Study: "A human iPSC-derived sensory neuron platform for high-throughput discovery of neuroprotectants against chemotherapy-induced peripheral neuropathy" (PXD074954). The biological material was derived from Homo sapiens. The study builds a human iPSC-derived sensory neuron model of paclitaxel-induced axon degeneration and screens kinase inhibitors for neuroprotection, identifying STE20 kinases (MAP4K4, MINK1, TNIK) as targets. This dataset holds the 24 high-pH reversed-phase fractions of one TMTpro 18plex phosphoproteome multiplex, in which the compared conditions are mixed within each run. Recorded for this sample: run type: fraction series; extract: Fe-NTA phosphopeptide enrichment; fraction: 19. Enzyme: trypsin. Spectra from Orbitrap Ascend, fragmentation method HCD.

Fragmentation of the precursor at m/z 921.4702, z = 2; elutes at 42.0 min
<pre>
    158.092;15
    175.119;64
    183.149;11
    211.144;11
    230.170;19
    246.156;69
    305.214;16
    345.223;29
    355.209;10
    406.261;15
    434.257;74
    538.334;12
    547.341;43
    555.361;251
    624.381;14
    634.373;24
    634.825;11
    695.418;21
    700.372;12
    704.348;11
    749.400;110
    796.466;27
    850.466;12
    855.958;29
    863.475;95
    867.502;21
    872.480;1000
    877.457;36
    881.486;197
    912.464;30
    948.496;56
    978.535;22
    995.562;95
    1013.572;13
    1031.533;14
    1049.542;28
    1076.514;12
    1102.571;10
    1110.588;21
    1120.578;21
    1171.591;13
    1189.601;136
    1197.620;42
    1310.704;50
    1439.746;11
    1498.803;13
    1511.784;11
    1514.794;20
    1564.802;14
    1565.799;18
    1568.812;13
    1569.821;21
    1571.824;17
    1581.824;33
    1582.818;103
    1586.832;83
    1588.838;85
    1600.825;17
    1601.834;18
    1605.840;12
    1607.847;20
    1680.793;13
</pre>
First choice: (+304.21)-ELSDQATAS(+79.97)PIVAR
Posterior probability: 99%
Also possible: n/a
PTMs: a TMTpro tag on the N-terminus and phosphorylation on S9
Elemental formula: C69[13C]7H130N19[15N]2O29P
Theoretical neutral mass: 1840.9256 Da
Mass error: +0.1 ppm
Bond coverage: 12 of 13
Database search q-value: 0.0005
Protein: WD repeat-containing protein 44 (WDR44, Q5JSH3)
Organism: Homo sapiens
Residues whose order the peaks leave open: P10-I11
Assigned peaks: 158.092 is y1-NH3, 175.119 is y1, 183.149 is internal-PI-CO, 211.144 is internal-PI, 246.156 is y2, 305.214 is tag ion, 345.223 is y3, 406.261 is a1, 434.257 is b1, 538.334 is y5-NH3, 547.341 is b2, 555.361 is y5, 624.381 is y6-H3PO4, 634.373 is b3, 695.418 is y7-H3PO4, 704.348 is y6-H2O, 749.400 is b4, 796.466 is y8-H3PO4, 867.502 is y9-H3PO4, 872.480 is p-H3PO4++, 877.457 is b5, 912.464 is p-H2O++, 948.496 is b6, 995.562 is y10-H3PO4, 1031.533 is b7-H2O, 1049.542 is b7, 1076.514 is y10-NH3, 1102.571 is b8-H2O, 1110.588 is y11-H3PO4, 1120.578 is b8, 1189.601 is b9-H3PO4, 1197.620 is y12-H3PO4, 1310.704 is y13-H3PO4, 1498.803 is b12-H3PO4